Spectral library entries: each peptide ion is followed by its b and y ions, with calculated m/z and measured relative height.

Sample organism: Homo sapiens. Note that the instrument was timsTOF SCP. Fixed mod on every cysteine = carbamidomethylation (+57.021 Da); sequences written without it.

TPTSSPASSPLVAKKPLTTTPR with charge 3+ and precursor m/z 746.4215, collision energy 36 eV
272.172(68) (y(2))
387.187(100) (b(4))
882.523(68) (y(17)²⁺)
926.039(66) (y(18)²⁺)
1020.078(63) (y(20)²⁺)
1041.641(37) (y(9))

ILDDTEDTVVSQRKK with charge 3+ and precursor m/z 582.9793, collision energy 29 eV
342.202(76) (b(3))
431.309(50) (y(3))
457.229(23) (b(4))
473.296(90) (y(8)²⁺)
530.809(77) (y(9)²⁺)
559.367(67) (y(4))
595.330(63) (y(10)²⁺)
645.854(100) (y(11)²⁺)
646.399(53) (y(5))
703.368(75) (y(12)²⁺)
745.468(47) (y(6))
760.881(67) (y(13)²⁺)
817.423(43) (y(14)²⁺)
844.536(47) (y(7))
945.584(43) (y(8))
1060.611(45) (y(9))

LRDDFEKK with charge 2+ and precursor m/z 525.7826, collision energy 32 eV
275.208(31) (y(2))
385.219(23) (b(3))
500.246(100) (b(4))
551.319(21) (y(4))
647.315(29) (b(5))
776.357(38) (b(6))
781.373(7) (y(6))
904.452(36) (b(7))

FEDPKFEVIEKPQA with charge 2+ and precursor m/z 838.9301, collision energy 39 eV
315.166(100) (y(3))
392.145(60) (b(3))
443.261(58) (y(4))
572.304(37) (y(5))
685.388(22) (y(6))
764.361(44) (b(6))
784.456(27) (y(7))
913.499(38) (y(8))
992.472(35) (b(8))
1060.567(42) (y(9))
1105.556(5) (b(9))
1234.599(5) (b(10))
1285.715(18) (y(11))

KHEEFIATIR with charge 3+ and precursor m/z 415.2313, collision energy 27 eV
266.161(34) (b(2))
288.203(25) (y(2))
336.161(35) (b(5)²⁺)
389.251(38) (y(3))
395.204(15) (b(3))
425.245(29) (y(7)²⁺)
460.288(89) (y(4))
524.246(15) (b(4))
573.372(32) (y(5))
671.315(100) (b(5))
784.399(34) (b(6))
849.483(23) (y(7))
978.525(17) (y(8))

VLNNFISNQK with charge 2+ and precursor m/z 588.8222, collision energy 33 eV
275.171(22) (y(2))
327.203(36) (b(3))
389.214(44) (y(3))
441.246(23) (b(4))
476.246(100) (y(4))
588.314(42) (b(5))
589.330(64) (y(5))
701.398(27) (b(6))
736.399(59) (y(6))
850.442(19) (y(7))
964.485(45) (y(8))
1030.532(12) (b(9))
1077.569(15) (y(9))

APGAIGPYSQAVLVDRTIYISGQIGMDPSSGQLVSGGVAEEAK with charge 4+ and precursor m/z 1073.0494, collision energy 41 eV
347.193(50) (y(3))
410.240(53) (b(5))
467.261(53) (b(6))
476.235(58) (y(4))
547.272(77) (y(5))
594.317(51) (y(12)²⁺)
622.828(18) (y(13)²⁺)
646.341(42) (y(6))
666.344(54) (y(14)²⁺)
703.362(71) (y(7))
758.386(88) (y(16)²⁺)
760.384(66) (y(8))
814.409(79) (b(9))
815.900(54) (y(17)²⁺)
847.416(100) (y(9))
905.497(71) (b(18)²⁺)
909.931(73) (y(19)²⁺)
946.484(43) (y(10))
966.473(35) (y(20)²⁺)
987.028(89) (b(19)²⁺)
1013.505(19) (b(11))
1043.570(67) (b(20)²⁺)
1059.013(94) (y(22)²⁺)
1059.568(61) (y(11))
1087.086(95) (b(21)²⁺)
1102.529(59) (y(23)²⁺)
1112.573(45) (b(12))
1115.597(76) (b(22)²⁺)
1159.071(85) (y(24)²⁺)
1187.627(18) (y(12))
1236.168(60) (b(24)²⁺)
1244.648(79) (y(13))
1331.680(53) (y(14))
1387.713(66) (b(27)²⁺)
1523.271(80) (b(30)²⁺)

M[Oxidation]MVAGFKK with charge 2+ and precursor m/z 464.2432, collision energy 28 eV
275.208(57) (y(2))
279.083(61) (b(2))
378.152(44) (b(3))
422.276(53) (y(3))
479.298(44) (y(4))
506.210(40) (b(5))
550.335(100) (y(5))
649.403(96) (y(6))
780.444(52) (y(7))
781.374(23) (b(7))

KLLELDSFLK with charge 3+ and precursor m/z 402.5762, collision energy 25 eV
355.270(52) (b(3))
484.313(100) (b(4))
494.297(85) (y(4))
597.397(59) (b(5))
609.324(82) (y(5))

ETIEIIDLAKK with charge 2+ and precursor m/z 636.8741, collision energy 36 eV
344.182(100) (b(3))
346.245(33) (y(3))
574.356(55) (y(5))
687.440(67) (y(6))
800.524(37) (y(7))
929.567(37) (y(8))
1143.698(19) (y(10))